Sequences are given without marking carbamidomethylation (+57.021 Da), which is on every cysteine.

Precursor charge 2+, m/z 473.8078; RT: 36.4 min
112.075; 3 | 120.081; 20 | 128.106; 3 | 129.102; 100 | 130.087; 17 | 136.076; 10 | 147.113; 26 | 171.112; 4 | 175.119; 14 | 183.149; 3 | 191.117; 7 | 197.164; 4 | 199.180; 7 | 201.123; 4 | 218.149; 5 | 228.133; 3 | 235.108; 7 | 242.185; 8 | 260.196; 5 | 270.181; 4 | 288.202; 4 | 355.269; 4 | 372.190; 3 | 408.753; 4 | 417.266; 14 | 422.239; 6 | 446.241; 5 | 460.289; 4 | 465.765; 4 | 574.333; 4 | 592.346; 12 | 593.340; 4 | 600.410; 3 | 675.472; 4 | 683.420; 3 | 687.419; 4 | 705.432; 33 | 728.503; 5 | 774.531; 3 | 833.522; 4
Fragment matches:
y1 +K: 147.113
y2 +A: 218.149
y4 +GF: 422.239
y6 +GI: 592.346
y7 +L: 705.432
y8 +K: 833.522
y8 2+: 417.266
b2 +IK: 242.185
b3 +L: 355.269
y1-H2O: 129.102
y1-NH3: 130.087
y2-NH3: 201.123
y8-NH3 2+: 408.753
internal-LG: 171.112
internal-GIG: 228.133
F immonium: 120.081
Best hit: IKLGIGFAK
Assignment confidence: 99%
Molecular formula: C46H79N11O10
Monoisotopic mass: 945.6011 Da
Precursor mass error: -0.1 ppm
Intensity explained: 70%
Cleavages seen: 6 of 8
Observed mass: 945.601 Da

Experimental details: The sample: run type: standard. Precursor fragmentation: HCD. Source: synthetic peptides.